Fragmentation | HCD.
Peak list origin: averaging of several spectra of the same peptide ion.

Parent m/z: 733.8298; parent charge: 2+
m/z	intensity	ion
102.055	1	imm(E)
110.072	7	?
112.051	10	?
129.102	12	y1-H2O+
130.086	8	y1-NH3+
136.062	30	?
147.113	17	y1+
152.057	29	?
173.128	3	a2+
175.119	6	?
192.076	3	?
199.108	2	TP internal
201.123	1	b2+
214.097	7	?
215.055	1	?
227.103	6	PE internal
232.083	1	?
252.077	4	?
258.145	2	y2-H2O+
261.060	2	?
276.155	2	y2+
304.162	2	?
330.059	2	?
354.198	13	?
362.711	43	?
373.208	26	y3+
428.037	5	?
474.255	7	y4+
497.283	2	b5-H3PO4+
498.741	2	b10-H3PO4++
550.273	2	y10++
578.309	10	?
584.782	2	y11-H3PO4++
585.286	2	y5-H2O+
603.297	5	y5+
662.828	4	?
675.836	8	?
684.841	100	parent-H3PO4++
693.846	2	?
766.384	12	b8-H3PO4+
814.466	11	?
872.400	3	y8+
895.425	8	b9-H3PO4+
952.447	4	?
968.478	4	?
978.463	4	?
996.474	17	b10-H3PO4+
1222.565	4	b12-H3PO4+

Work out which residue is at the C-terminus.
Lysine (K)

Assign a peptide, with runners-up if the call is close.
TVS[Phospho]RAPGDETPEK
Confidence: 95%
Could also be: -

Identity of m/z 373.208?
The ion y3+ gives the peak at m/z 373.208; it corresponds to the last 3 residues (PEK), charge 1+.

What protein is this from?
Uncharacterized tRNA/rRNA methyltransferase YfiF (yfiF, P0AGJ5), residues 71 to 83.

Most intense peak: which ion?
The peak at m/z 684.841 is parent-H3PO4++: the whole peptide after loss of phosphoric acid.

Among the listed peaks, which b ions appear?
b2.